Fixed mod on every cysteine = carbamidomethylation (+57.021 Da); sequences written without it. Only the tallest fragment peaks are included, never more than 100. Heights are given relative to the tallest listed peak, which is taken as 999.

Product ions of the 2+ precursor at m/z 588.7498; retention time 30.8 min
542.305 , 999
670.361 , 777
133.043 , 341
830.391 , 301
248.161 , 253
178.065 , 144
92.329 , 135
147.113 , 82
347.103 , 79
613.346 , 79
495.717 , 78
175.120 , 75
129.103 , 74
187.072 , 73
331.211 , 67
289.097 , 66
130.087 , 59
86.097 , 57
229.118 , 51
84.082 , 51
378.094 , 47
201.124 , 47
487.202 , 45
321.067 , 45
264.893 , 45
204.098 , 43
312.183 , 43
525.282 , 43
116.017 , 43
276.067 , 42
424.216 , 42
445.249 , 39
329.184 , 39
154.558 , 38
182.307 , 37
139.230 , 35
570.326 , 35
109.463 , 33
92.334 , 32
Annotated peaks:
y1: 175.120
y3: 331.211
y4: 445.249
y5: 542.305
y6: 613.346
y7: 670.361
y8: 830.391
y9^2: 495.717
b2: 187.072
b3: 347.103
y5-NH3: 525.282
y9-NH3^2: 487.202
DC internal: 276.067
CGA internal: 289.097
CC internal: 321.067
immonium C(cam): 133.043
Suggested sequence: ADCCGAPNGVR
Reliability: very strong, 99%
Chemical formula: C44H73N17O17S2 | Calculated mass: 1175.4812 Da | Bonds covered: 8 of 10 | Species: Mus musculus | Precursor neutral mass: 1175.485 Da

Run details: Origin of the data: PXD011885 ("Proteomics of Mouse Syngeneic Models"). Organism of origin: Mus musculus. Recorded for this sample: strain: A20; tumor type: B cell lymphoma; extract: membrane-enriched fraction. Proteolysis: trypsin. Instrument: Q Exactive; fragmentation: HCD.